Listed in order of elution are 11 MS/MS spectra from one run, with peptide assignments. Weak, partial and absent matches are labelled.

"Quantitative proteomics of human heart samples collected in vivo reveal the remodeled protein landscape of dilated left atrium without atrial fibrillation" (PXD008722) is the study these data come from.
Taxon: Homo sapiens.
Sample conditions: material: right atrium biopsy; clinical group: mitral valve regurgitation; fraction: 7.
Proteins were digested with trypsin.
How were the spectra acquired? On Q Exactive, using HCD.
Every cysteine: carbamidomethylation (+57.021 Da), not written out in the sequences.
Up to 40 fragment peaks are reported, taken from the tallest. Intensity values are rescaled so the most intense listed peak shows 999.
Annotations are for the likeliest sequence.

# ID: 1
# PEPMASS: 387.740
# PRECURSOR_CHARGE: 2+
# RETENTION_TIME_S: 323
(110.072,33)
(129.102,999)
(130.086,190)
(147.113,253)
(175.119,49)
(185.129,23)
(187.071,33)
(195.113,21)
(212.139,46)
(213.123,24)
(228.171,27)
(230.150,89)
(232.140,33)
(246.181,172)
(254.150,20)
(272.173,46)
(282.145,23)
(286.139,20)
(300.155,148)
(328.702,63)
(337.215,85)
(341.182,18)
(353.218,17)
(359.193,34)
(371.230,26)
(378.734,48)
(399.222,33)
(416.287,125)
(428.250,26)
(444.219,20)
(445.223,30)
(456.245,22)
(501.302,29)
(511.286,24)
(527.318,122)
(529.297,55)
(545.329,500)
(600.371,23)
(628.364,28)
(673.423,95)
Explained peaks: 147.11: y1 +K; 246.18: y2 +V; 416.29: y4 +GI; 545.33: y5 +E; 673.42: y6 +K; 337.22: y6^2; 230.15: b2 +TK; 359.19: b3 +E; 529.30: b5 +GI; 628.36: b6 +V; 129.10: y1-H2O; 130.09: y1-NH3; 228.17: y2-H2O; 527.32: y5-H2O; 328.70: y6-NH3^2; 212.14: b2-H2O; 213.12: b2-NH3; 341.18: b3-H2O; 511.29: b5-H2O; 501.30: a5; 600.37: a6; 378.73: prec-H2O^2; 187.07: internal EG; 282.15: internal EGI-H2O; 300.16: internal EGI; 399.22: internal EGIV; 428.25: internal KEGI
Candidate: TKEGIVK - 80%

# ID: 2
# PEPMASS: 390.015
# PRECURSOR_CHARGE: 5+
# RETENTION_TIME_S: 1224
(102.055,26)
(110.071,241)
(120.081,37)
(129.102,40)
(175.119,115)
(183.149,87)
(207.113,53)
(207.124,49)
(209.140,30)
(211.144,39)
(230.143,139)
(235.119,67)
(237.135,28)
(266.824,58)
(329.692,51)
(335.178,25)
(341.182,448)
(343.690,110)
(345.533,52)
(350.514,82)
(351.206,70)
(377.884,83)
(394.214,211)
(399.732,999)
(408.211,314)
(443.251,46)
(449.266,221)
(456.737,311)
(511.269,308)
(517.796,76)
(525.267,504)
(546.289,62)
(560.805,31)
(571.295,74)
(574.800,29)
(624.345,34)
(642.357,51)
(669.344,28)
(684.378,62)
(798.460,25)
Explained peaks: no assignments
Candidate: not identified

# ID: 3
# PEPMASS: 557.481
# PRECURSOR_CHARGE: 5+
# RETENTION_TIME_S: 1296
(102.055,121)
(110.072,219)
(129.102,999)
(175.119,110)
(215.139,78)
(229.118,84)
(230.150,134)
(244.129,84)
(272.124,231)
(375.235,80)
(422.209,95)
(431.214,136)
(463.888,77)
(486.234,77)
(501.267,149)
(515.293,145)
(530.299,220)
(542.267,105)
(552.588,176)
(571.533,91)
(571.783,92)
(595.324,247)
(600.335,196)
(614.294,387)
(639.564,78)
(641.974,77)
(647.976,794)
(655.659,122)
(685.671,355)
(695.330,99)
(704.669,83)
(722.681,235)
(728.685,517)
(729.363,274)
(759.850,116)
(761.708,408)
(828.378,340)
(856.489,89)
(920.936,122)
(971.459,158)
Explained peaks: no assignments
Candidate: no peptide assigned

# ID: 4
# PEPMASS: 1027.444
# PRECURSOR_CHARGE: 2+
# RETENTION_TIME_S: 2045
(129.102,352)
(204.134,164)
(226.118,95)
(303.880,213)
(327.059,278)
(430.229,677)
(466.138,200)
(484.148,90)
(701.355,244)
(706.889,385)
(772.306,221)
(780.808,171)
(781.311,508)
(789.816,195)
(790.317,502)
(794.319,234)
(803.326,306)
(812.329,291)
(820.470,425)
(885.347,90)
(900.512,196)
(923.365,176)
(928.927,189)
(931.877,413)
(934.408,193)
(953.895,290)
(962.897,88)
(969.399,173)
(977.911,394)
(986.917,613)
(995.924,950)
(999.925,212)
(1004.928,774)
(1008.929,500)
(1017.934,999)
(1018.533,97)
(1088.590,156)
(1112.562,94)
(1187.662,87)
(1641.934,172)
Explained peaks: no assignments
Candidate: no peptide assigned

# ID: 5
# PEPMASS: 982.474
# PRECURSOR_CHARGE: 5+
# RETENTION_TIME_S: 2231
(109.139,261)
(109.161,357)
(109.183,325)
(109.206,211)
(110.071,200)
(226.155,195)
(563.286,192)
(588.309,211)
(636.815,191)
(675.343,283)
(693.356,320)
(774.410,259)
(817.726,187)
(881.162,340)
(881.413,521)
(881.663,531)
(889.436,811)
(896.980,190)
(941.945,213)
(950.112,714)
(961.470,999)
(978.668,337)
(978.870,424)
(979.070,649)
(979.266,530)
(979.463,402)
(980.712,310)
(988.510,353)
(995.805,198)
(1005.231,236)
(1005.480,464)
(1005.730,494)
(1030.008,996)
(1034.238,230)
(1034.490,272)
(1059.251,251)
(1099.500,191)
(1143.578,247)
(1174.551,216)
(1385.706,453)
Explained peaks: no assignments
Candidate: not identified

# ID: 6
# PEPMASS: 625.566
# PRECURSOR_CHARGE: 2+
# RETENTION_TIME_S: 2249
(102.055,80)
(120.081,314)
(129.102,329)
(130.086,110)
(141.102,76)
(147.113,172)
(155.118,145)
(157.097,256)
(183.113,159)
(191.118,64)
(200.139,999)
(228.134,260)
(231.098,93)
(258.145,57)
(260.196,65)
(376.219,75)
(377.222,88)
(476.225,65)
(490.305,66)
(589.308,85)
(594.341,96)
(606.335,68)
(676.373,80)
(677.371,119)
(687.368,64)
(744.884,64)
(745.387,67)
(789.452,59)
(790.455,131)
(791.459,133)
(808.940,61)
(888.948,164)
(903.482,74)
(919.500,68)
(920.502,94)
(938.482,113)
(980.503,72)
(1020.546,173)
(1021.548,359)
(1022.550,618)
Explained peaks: no assignments
Candidate: not identified

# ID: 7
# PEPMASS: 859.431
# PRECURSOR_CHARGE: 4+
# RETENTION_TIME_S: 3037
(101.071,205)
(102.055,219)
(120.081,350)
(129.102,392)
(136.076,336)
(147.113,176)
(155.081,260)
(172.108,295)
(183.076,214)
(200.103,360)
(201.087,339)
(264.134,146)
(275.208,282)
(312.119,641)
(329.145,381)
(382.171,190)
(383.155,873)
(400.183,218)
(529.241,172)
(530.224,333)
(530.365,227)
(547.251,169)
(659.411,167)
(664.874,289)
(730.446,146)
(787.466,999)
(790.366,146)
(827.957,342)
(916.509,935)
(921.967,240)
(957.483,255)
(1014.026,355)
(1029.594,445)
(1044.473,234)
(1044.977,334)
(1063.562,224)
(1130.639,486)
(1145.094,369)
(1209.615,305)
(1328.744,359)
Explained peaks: no assignments
Candidate: unknown

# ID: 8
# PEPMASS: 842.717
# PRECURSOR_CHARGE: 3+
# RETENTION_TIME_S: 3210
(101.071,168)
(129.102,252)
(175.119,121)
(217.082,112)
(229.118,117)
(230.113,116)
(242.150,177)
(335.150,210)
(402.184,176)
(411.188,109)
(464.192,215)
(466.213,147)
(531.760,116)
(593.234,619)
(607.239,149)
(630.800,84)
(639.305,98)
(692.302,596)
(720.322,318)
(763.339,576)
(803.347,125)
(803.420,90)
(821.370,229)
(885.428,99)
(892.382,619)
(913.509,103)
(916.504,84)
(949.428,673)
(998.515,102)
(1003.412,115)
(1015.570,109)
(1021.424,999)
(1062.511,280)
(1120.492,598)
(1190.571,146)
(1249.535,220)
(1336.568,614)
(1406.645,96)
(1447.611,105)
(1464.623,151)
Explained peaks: no assignments
Candidate: unidentified

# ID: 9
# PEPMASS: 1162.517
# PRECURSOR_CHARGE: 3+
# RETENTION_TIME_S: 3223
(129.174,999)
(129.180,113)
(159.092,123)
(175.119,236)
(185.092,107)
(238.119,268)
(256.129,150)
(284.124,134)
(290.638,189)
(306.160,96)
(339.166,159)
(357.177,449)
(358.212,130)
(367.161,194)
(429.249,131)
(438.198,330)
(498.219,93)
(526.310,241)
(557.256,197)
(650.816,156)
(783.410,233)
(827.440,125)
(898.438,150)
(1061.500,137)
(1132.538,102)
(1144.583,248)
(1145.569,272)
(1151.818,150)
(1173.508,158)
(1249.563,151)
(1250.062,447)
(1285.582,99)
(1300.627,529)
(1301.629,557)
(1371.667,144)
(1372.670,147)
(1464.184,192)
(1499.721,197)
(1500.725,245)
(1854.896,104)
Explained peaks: no assignments
Candidate: none found

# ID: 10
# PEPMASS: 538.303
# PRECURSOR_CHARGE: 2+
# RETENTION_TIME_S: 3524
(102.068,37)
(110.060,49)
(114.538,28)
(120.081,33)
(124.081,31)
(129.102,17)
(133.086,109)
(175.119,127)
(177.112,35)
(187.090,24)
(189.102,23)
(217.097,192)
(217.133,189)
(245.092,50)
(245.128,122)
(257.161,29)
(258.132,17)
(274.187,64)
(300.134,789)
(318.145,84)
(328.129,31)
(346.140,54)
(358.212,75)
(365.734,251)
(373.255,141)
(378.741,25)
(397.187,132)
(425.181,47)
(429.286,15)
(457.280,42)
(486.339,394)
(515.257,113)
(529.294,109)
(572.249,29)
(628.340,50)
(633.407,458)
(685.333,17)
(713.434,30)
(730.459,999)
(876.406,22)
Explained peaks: no assignments
Candidate: no confident match

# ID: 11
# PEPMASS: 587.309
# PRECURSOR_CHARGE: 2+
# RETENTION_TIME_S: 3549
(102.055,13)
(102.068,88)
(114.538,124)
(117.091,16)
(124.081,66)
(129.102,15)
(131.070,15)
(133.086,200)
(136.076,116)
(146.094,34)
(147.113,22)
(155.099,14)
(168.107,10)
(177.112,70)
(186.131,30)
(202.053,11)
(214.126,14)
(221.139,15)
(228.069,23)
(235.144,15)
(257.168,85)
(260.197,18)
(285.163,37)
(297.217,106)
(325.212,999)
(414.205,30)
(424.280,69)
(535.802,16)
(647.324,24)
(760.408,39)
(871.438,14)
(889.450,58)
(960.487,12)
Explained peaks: no assignments
Candidate: not identified